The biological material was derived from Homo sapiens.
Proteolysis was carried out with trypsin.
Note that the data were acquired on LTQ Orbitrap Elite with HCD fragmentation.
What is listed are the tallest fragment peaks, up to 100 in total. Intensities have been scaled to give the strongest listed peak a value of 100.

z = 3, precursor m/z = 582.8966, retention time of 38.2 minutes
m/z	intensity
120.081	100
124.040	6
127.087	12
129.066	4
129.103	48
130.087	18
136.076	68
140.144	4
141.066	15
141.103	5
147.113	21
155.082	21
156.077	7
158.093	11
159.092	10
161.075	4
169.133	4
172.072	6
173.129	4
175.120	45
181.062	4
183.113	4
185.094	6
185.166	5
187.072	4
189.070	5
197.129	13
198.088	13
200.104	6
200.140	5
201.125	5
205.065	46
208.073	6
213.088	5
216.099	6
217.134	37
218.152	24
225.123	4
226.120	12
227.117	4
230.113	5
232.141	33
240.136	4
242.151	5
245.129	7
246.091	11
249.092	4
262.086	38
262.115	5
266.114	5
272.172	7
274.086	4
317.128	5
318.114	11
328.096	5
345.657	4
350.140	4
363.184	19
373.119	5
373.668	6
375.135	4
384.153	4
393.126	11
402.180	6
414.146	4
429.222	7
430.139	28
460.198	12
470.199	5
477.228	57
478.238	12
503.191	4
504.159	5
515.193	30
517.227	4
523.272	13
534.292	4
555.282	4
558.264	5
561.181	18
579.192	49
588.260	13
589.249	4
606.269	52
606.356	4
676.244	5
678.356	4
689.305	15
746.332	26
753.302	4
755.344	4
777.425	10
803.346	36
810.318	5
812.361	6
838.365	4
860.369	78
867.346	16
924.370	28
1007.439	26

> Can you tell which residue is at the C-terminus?
Arginine (R).

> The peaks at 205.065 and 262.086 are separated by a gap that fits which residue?
The match is glycine (G): gap 57.021, residue mass 57.021.

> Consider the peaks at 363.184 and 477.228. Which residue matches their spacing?
A residue mass of 114.043, that of asparagine (N), matches the observed gap of 114.044.

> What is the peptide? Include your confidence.
M[Oxidation]GGMEGPFGGGM[Oxidation]ENMGR (confidence 85%) / MGGM[Oxidation]EGPFGGGM[Oxidation]ENMGR (confidence 15%)
The site of the modification is ambiguous.

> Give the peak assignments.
{"y1": 175.120, "y2": 232.141, "y3": 363.184, "y4": 477.228, "y5": 606.269, "y6": 753.302, "y7": 810.318, "y8": 867.346, "y9": 924.370, "b2": 205.065, "b3": 262.086, "b4": 393.126, "b6": 579.192, "b7": 676.244, "y1-NH3": 158.093, "y4-NH3": 460.198, "y5-H2O": 588.260, "y6-CH4SO": 689.305, "y7-CH4SO": 746.332, "y8-CH4SO": 803.346, "y9-CH4SO": 860.369, "y10-CH4SO": 1007.439, "b2-CH4SO": 141.066, "b3-CH4SO": 198.088, "b5-H2O": 504.159, "b6-CH4SO": 515.193, "b6-H2O": 561.181, "internal GGG": 172.072, "internal GGM": 246.091, "internal GME": 318.114, "internal ENM": 375.135, "immonium F": 120.081}